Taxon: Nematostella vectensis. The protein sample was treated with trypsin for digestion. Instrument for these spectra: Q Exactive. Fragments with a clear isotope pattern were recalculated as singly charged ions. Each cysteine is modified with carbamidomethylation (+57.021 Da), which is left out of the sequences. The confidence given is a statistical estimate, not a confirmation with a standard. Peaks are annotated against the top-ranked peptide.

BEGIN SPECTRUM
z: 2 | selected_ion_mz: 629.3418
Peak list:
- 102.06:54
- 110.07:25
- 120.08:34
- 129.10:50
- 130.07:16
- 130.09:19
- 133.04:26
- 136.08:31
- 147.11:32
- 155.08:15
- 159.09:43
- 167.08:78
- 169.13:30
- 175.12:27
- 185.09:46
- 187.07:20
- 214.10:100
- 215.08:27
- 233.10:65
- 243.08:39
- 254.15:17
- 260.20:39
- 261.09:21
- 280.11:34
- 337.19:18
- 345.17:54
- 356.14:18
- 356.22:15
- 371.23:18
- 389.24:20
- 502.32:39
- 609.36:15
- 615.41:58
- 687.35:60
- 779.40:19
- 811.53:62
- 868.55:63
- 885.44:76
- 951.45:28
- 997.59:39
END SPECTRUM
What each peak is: 102.06 [a1], 129.10 [y1-H2O], 130.09 [y1-NH3], 147.11 [y1], 233.10 [a2], 243.08 [b2-H2O], 254.15 [int. GPV], 260.20 [y2], 261.09 [b2], 356.22 [int. LLE], 371.23 [y3-H2O], 389.24 [y3], 502.32 [y4], 615.41 [y5], 811.53 [y7], 868.55 [y8], 997.59 [y9]
Peptide: EMEGPVLLEIK
Confidence: very strong, 99%
Modifications: none; Monoisotopic mass: 1256.6686 Da; Precursor error: +0.3 ppm; Bonds covered: 8 of 10; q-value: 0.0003; Protein match: 2-hydroxyacyl-CoA lyase 2 (NEMVEDRAFT_v1g168076, A7S9N4); Taxon: Nematostella vectensis; Measured neutral mass: 1256.669 Da; Stretches of unproven order: E1-M2, P5-V6